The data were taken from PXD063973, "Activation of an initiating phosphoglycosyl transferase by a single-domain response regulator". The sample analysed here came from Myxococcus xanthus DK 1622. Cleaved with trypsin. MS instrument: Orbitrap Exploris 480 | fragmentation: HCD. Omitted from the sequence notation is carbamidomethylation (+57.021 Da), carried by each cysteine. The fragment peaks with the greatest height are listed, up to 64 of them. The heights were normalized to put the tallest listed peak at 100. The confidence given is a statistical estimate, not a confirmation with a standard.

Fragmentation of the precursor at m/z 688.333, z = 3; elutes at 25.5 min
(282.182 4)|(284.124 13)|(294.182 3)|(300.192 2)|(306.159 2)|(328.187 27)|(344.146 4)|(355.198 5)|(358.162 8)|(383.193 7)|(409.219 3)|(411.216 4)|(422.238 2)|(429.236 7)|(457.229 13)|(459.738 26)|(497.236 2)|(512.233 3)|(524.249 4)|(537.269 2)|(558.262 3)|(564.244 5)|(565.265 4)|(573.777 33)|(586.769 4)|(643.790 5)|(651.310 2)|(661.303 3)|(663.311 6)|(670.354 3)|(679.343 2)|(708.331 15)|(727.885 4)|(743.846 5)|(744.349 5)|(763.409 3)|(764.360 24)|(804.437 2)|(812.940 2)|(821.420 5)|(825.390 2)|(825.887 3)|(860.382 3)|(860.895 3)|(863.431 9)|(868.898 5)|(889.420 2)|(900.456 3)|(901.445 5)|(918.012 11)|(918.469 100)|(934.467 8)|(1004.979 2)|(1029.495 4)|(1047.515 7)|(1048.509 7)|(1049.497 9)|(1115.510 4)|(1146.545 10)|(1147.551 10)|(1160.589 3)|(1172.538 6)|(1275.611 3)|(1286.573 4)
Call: INVSYSLNGPEDIHDSFR (confidence 90%)
Calculated mass: 2061.9756 Da
Bond coverage: 10 of 17
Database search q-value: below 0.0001
Organism: Myxococcus xanthus
Observed mass: 2061.977 Da
Residues whose order the peaks leave open: I1-V3, S6-L7, P10-E11, D12-I13, S16-R18
Identified fragments:
(282.182 4) (unknown)|(284.124 13) (unknown)|(294.182 3) (unknown)|(300.192 2) (unknown)|(306.159 2) (unknown)|(328.187 27) (unknown)|(344.146 4) (unknown)|(355.198 5) (unknown)|(358.162 8) (unknown)|(383.193 7) (unknown)|(409.219 3) (y3)|(411.216 4) (unknown)|(422.238 2) (unknown)|(429.236 7) (unknown)|(457.229 13) (unknown)|(459.738 26) (unknown)|(497.236 2) (unknown)|(512.233 3) (unknown)|(524.249 4) (y4)|(537.269 2) (unknown)|(558.262 3) (y9++)|(564.244 5) (unknown)|(565.265 4) (unknown)|(573.777 33) (unknown)|(586.769 4) (y10++)|(643.790 5) (y11++)|(651.310 2) (unknown)|(661.303 3) (y5)|(663.311 6) (unknown)|(670.354 3) (unknown)|(679.343 2) (unknown)|(708.331 15) (unknown)|(727.885 4) (unknown)|(743.846 5) (y13++)|(744.349 5) (y13++ isotope)|(763.409 3) (unknown)|(764.360 24) (unknown)|(804.437 2) (unknown)|(812.940 2) (unknown)|(821.420 5) (unknown)|(825.390 2) (y14++)|(825.887 3) (y14++ isotope)|(860.382 3) (y15-NH3++)|(860.895 3) (unknown)|(863.431 9) (unknown)|(868.898 5) (y15++)|(889.420 2) (y7)|(900.456 3) (unknown)|(901.445 5) (unknown)|(918.012 11) (unknown)|(918.469 100) (unknown)|(934.467 8) (unknown)|(1004.979 2) (unknown)|(1029.495 4) (unknown)|(1047.515 7) (unknown)|(1048.509 7) (unknown)|(1049.497 9) (unknown)|(1115.510 4) (y9)|(1146.545 10) (unknown)|(1147.551 10) (unknown)|(1160.589 3) (unknown)|(1172.538 6) (y10)|(1275.611 3) (unknown)|(1286.573 4) (y11)